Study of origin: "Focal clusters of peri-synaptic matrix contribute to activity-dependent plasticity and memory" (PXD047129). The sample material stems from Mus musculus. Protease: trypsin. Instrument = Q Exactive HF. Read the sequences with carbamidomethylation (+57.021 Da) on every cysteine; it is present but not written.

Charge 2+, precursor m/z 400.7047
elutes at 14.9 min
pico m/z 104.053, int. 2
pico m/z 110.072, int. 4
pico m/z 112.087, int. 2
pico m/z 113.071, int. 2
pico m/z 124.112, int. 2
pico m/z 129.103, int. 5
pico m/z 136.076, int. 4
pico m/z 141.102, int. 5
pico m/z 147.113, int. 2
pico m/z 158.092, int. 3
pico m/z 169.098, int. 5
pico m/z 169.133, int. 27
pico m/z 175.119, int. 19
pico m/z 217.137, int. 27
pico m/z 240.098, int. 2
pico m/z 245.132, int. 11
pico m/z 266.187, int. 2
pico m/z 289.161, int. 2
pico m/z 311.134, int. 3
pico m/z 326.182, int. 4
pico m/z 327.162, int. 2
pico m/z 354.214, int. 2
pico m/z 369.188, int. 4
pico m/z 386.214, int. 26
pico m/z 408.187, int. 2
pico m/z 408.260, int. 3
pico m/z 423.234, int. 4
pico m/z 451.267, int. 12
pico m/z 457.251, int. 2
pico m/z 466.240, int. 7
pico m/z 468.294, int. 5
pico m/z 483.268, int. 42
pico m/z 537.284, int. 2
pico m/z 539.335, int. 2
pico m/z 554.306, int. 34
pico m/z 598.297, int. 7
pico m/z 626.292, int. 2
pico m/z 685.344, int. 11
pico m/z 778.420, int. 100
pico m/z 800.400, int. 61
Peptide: EERPGGR - doubtful, 35%; else REEPGGR - doubtful, 25%
Observed mass: 799.395 Da
Identified fragments, assuming the first:
- 800.400: precursor
- 386.214: y4
- 175.119: y1
- 598.297: a6
- 369.188: y4-NH3
- 158.092: y1-NH3
- 112.087: R-NH3 immonium
- 626.292: b6
- 289.161: y3